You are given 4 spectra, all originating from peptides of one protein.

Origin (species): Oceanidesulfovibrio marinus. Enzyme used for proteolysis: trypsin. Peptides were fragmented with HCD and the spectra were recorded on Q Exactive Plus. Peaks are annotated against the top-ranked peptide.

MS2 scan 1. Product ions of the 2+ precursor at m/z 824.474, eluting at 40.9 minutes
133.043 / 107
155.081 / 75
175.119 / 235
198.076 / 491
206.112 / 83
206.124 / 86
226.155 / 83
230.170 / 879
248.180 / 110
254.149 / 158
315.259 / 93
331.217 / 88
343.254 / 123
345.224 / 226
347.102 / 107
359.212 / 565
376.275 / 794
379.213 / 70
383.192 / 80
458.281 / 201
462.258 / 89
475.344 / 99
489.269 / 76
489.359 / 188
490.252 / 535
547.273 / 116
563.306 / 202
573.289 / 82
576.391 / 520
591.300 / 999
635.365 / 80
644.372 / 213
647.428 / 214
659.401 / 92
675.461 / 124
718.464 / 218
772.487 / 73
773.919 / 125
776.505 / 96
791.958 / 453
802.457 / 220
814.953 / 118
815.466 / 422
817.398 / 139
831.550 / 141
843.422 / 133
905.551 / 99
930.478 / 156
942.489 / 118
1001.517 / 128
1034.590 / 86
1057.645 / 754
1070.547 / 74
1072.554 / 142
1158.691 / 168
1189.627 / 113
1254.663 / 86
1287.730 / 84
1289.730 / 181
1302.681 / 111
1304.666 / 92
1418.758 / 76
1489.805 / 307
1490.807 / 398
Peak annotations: 230.170 -> cleaved tag, 331.217 -> a1, 359.212 -> b1, 376.275 -> y1, 462.258 -> a2, 489.359 -> y2, 490.252 -> b2, 563.306 -> a3, 573.289 -> b3-H2O, 576.391 -> y3, 591.300 -> b3, 647.428 -> y4, 718.464 -> y5, 815.466 -> prec-H2O(2+), 817.398 -> b5, 831.550 -> y6, 930.478 -> b6, 1001.517 -> b7, 1057.645 -> y8, 1072.554 -> b8, 1158.691 -> y9, 1254.663 -> b10-H2O, 1289.730 -> y10
Candidate: [TMT6plex]-EMTPELAASLK[TMT6plex]
ID confidence: secure, 99%

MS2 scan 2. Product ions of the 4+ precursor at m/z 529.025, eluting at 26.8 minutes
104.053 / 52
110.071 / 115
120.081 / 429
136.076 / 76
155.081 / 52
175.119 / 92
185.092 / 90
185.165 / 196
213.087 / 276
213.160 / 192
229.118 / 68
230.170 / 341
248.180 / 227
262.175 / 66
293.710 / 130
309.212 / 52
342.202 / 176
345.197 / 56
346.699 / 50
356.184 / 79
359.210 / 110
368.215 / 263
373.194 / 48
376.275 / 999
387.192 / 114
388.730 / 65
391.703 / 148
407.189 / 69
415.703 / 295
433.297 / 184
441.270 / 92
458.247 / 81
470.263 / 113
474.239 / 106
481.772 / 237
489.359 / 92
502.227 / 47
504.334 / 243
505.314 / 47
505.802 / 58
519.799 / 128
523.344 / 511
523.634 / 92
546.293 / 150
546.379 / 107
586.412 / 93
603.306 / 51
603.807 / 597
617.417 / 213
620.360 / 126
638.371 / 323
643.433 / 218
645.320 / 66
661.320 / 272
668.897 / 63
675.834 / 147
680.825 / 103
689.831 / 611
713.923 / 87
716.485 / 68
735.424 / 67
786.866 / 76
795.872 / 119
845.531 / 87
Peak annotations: 104.053 -> imm(M), 120.081 -> imm(F), 155.081 -> GP internal, 185.092 -> PD-CO internal, 213.087 -> PD internal, 230.170 -> cleaved tag, 262.175 -> y2(2+), 345.197 -> b1, 359.210 -> y4-H2O(2+), 368.215 -> y4(2+), 376.275 -> y1, 474.239 -> b2, 481.772 -> b4(2+), 523.344 -> y2, 546.293 -> b5(2+), 603.807 -> b6(2+), 620.360 -> y3-H2O, 638.371 -> y3, 661.320 -> b7(2+), 680.825 -> b8-H2O(2+), 689.831 -> b8(2+), 735.424 -> y4, 786.866 -> b10-H2O(2+), 795.872 -> b10(2+)
Candidate: [TMT6plex]-DEMK[TMT6plex]EDN[Deamidated]GPDFK[TMT6plex]
ID confidence: secure, 98%

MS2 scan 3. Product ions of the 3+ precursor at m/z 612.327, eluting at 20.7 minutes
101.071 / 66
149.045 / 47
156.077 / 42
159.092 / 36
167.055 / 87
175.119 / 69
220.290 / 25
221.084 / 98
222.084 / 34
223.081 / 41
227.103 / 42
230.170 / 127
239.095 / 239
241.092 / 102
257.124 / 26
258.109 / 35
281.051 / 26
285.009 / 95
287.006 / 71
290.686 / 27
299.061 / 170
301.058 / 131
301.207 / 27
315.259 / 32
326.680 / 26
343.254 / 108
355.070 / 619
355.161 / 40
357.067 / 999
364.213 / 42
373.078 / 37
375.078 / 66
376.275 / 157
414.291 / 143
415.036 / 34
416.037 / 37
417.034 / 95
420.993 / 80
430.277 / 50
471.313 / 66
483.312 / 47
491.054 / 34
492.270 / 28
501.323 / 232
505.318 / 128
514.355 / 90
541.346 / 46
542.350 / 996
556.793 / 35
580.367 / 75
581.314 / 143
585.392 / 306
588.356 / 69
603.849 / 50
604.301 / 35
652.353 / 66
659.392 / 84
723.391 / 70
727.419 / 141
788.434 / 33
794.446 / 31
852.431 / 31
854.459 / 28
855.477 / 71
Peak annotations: 101.071 -> imm(Q), 230.170 -> cleaved tag, 301.207 -> b1, 326.680 -> y3(2+), 376.275 -> y1, 414.291 -> b2, 483.312 -> b3-H2O, 501.323 -> b3, 505.318 -> y2, 580.367 -> b4-H2O, 588.356 -> y3-CH4SO, 652.353 -> y3, 659.392 -> y4-CH4SO, 723.391 -> y4, 727.419 -> b5, 788.434 -> y5-CH4SO, 852.431 -> y5, 855.477 -> b6
Candidate: [TMT6plex]-ALSPEQQEAM[Oxidation]EK[TMT6plex]
ID confidence: secure, 99%

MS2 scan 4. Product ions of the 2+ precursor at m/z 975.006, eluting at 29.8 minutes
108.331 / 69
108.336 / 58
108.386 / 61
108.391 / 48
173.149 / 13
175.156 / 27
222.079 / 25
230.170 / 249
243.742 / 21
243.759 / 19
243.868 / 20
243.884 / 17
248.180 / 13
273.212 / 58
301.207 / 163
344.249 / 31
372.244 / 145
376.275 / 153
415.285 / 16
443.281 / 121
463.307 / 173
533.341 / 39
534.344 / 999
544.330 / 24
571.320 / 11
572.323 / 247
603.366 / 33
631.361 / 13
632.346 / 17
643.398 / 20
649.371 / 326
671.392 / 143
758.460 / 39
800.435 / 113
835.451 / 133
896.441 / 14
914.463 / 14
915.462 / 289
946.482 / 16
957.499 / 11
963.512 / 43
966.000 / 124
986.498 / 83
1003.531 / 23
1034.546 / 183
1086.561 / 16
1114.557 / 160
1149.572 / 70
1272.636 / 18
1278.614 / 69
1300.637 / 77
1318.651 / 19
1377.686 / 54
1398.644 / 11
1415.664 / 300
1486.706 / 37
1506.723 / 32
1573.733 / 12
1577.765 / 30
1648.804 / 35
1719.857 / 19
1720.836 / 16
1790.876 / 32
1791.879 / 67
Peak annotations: 230.170 -> cleaved tag, 273.212 -> a1, 301.207 -> b1, 344.249 -> a2, 372.244 -> b2, 376.275 -> y1, 415.285 -> a3, 443.281 -> b3, 463.307 -> y2, 534.344 -> y3, 544.330 -> a4, 572.323 -> b4, 631.361 -> y4-H2O, 632.346 -> y4-NH3, 643.398 -> a5, 649.371 -> y4, 671.392 -> b5, 800.435 -> b6, 835.451 -> y5, 915.462 -> b7, 946.482 -> y6-NH3, 963.512 -> y6, 966.000 -> prec-H2O(2+), 986.498 -> b8, 1034.546 -> y7, 1086.561 -> a9, 1114.557 -> b9, 1149.572 -> y8, 1272.636 -> a10, 1278.614 -> y9, 1300.637 -> b10, 1377.686 -> y10, 1398.644 -> b11-NH3, 1415.664 -> b11, 1486.706 -> b12, 1506.723 -> y11, 1573.733 -> b13, 1577.765 -> y12, 1648.804 -> y13
Candidate: [TMT6plex]-AAAEVEDAQWN[Deamidated]ASK[TMT6plex]
ID confidence: secure, 99%

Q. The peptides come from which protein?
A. ABC transporter substrate-binding protein (DQK91_16210, A0A6P1ZEA1).

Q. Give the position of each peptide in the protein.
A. ALSPEQQEAMEK (243-254), AAAEVEDAQWNASK (255-268), EMTPELAASLK (287-297), DEMKEDNGPDFK (305-316).

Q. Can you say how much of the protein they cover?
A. 49 of the 327 residues, or 15%.